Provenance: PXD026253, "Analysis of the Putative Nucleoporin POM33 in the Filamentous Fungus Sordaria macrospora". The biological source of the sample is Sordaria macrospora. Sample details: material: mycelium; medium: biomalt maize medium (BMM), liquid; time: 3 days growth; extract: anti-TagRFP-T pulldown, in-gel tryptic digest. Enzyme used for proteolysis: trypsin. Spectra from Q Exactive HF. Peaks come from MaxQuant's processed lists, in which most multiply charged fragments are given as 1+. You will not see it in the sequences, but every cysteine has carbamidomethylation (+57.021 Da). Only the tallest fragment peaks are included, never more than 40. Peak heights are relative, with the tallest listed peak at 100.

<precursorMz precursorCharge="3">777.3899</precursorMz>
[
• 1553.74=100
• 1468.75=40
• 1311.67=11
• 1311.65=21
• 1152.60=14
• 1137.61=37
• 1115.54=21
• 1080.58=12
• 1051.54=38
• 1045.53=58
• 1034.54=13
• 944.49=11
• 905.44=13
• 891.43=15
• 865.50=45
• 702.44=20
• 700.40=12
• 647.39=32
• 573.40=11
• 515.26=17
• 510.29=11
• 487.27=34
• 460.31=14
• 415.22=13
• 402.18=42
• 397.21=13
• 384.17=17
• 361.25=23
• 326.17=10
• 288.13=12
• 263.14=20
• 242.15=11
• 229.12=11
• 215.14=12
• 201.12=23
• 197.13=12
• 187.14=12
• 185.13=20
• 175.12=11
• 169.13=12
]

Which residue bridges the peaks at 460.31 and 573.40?
Delta = 113.09; match: leucine or isoleucine (L/I) (residue mass 113.08).

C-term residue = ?
Lysine (K)

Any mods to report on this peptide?
No, nothing to report.

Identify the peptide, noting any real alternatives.
AIETLCSSPSFGSQYELVTIK (confidence 99%)

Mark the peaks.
[(185.13, "b2"), (361.25, "y3"), (397.21, "b4-H2O"), (415.22, "b4"), (460.31, "y4"), (510.29, "b5-H2O"), (573.40, "y5"), (702.44, "y6"), (865.50, "y7"), (1080.58, "y9"), (1137.61, "y10"), (1468.75, "y13")]

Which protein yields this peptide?
Amidase domain-containing protein (SMACR_00188, A0A8S9A6J7), residues 389 to 409.

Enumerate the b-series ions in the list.
b2 and b4.